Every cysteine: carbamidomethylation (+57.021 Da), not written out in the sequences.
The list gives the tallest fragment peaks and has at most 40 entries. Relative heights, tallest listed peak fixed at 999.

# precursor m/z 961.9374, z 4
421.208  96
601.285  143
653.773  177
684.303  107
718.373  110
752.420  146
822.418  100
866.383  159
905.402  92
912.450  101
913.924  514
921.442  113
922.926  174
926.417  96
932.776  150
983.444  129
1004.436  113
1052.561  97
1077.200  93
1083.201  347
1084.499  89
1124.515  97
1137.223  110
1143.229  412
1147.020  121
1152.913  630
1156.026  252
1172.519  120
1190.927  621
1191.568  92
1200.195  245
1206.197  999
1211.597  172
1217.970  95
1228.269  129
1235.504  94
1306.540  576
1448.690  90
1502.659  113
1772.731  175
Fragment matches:
b12+	1306.540
y11+	1211.597
y7+	752.420
b14+	1502.659
b9+	1004.436
y8+	912.450
b11+	1235.504
Peptide candidates:
* QAQDLM[Oxidation]DSVCAAPVGATLPECAACTPTTCPDPLTPL (about even)
Precursor neutral mass: 3843.720 Da

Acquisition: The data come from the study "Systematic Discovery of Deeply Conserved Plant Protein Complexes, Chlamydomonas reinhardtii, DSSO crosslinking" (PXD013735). organism=Chlamydomonas reinhardtii. Recorded for this sample: run type: fraction series; strain: UTEX 90; material: whole-cell native extract; treatment: DSSO crosslinking (0.5 mM, 1 hour); extract: size exclusion chromatography fraction of native extract; fraction: SEC fraction 14. The peptides result from digestion with chymotrypsin. Recorded with CID fragmentation (instrument: Orbitrap Fusion Lumos).